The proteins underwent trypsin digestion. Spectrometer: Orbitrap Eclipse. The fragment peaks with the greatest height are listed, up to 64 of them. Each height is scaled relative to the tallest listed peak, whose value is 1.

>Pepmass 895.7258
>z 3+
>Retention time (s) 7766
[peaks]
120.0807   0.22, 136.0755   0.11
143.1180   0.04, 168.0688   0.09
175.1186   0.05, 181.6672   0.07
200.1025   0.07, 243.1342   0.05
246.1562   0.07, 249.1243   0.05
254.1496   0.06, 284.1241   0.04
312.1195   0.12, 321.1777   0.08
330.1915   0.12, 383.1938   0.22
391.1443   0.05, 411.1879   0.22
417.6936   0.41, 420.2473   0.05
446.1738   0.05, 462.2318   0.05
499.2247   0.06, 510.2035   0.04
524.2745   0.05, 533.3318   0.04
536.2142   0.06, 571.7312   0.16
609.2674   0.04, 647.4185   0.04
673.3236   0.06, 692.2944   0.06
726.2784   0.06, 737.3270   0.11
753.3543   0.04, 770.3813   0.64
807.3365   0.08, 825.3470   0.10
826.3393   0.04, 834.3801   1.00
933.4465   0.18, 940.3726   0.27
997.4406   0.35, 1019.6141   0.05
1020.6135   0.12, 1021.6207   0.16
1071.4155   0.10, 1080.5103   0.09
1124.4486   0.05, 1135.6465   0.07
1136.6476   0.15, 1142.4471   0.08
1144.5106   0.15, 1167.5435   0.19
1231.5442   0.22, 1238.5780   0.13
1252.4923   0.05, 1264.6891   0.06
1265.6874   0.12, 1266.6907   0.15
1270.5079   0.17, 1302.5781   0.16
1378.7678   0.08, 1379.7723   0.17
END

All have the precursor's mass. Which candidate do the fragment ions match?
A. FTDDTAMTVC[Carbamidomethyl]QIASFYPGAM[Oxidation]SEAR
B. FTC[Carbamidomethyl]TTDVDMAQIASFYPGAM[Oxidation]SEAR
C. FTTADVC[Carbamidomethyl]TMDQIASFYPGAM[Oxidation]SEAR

Best fit: B

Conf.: 99%
Annotation: 834.38 (y8); 770.38 (y8-CH4SO); 417.69 (y8²⁺); 997.44 (y9); 940.37 (b8); 120.08 (Imm-F); 1231.54 (y11); 1167.54 (y11-CH4SO); 933.45 (y9-CH4SO); 1270.51 (b11); 1302.58 (y12); 1144.51 (y10); 1238.58 (y12-CH4SO); 136.08 (Imm-Y); 737.33 (y7); 825.35 (b7); 1071.42 (b9); 1080.51 (y10-CH4SO); 1142.45 (b10); 807.34 (b7-H2O); 200.10 (internal AQ); 246.16 (y2); 673.32 (y7-CH4SO); 499.22 (y9²⁺); 726.28 (b6); 391.14 (b3-H2O); 1124.45 (b10-H2O); 446.17 (internal DMAQ); 249.12 (b2); 175.12 (y1); 1252.49 (b11-H2O); 462.23 (y4); 510.20 (b4); 609.27 (y5)